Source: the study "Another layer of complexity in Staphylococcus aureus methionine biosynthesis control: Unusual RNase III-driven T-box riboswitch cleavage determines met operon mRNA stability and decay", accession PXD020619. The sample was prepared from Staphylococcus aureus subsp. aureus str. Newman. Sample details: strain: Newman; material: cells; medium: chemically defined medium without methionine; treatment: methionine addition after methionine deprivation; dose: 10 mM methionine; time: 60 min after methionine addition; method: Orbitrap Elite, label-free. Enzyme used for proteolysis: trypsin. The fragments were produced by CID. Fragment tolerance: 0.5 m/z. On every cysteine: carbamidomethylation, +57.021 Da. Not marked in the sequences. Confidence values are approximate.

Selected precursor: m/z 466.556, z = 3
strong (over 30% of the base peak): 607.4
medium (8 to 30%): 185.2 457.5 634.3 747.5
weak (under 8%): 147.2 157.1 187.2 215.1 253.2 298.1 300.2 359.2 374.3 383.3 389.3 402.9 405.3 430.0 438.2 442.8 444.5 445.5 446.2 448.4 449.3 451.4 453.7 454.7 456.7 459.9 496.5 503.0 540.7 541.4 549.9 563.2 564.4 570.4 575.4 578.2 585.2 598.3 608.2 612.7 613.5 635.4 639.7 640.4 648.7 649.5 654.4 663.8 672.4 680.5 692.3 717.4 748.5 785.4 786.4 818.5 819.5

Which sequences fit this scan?
ALDYM(+15.99)YEIAHR
Conf.: 99%
Other candidates: -

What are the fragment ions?
ion	m/z
b2	185.2
y8^2+	549.9
y9^2+	607.4
y10^2+	663.8

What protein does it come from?
Putative dipeptidase SAV1751 (SAV1751, Q7A2R1), residues 45 to 55.

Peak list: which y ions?
y8, y9 and y10.

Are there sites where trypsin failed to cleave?
No, none.